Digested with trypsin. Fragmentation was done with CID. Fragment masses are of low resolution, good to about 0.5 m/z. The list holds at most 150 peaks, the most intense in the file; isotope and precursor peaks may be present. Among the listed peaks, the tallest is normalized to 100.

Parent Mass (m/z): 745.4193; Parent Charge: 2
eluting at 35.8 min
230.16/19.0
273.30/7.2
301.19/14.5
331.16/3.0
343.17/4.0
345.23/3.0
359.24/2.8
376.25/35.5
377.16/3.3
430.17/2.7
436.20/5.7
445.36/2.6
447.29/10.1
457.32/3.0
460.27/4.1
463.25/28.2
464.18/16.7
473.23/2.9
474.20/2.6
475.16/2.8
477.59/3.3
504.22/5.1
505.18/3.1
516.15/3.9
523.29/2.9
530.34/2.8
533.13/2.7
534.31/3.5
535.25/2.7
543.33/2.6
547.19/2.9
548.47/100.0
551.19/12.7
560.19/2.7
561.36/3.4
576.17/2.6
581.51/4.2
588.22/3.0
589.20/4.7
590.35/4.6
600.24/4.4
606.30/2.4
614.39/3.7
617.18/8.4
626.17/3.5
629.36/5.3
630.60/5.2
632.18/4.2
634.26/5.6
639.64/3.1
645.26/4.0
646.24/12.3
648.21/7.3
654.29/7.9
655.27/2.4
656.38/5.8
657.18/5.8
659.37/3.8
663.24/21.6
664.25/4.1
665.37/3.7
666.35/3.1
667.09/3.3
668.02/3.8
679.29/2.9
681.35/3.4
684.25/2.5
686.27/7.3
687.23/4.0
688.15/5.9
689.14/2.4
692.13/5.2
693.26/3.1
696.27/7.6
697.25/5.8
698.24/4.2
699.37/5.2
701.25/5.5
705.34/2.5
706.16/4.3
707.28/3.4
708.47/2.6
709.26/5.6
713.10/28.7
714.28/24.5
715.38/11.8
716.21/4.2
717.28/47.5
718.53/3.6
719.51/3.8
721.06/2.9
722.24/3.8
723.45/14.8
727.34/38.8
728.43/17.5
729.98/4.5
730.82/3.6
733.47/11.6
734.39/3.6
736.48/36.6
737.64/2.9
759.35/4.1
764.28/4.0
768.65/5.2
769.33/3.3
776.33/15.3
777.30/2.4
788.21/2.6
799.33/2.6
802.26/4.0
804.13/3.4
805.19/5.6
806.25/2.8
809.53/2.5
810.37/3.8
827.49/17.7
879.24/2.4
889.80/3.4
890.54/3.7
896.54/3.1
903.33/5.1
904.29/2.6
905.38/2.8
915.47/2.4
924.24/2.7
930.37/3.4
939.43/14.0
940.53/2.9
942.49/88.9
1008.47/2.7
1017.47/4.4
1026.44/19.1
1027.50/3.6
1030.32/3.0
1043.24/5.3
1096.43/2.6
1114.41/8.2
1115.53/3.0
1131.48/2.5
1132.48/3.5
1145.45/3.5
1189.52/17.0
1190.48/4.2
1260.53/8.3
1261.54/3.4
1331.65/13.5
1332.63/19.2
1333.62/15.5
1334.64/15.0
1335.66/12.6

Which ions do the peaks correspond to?
376.25 (y1 +K(tmt)) | 447.29 (y2 +A) | 548.47 (y3 +T) | 663.24 (y4 +D) | 776.33 (y5 +L) | 939.43 (y6 +Y) | 1026.44 (y7 +S) | 1189.52 (y8 +Y) | 301.19 (b1 +(tmt)-A) | 551.19 (b3 +YS) | 827.49 (b5 +YL) | 942.49 (b6 +D) | 1114.41 (b8 +TA) | 645.26 (y4-H2O) | 646.24 (y4-NH3) | 1008.47 (y7-H2O) | 533.13 (b3-H2O) | 696.27 (b4-H2O) | 1096.43 (b8-H2O) | 436.20 (a2) | 523.29 (a3) | 736.48 (parent-H2O++) | 377.16 (y1 isotope) | 664.25 (y4 isotope) | 777.30 (y5 isotope) | 940.53 (y6 isotope) | 1027.50 (y7 isotope) | 1115.53 (b8 isotope) | 1190.48 (y8 isotope)

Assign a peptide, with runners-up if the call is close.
{"(tmt)-AYSYLDTAK(tmt)": "99%"}

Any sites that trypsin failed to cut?
Zero.

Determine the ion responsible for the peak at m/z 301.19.
The ion at m/z 301.19 is b1, corresponding to the first residue (A), charge 1+.

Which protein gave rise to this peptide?
Secernin-3 (SCRN3, Q0VDG4), residues 224 to 232.

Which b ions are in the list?
b1, b3, b5, b6 and b8.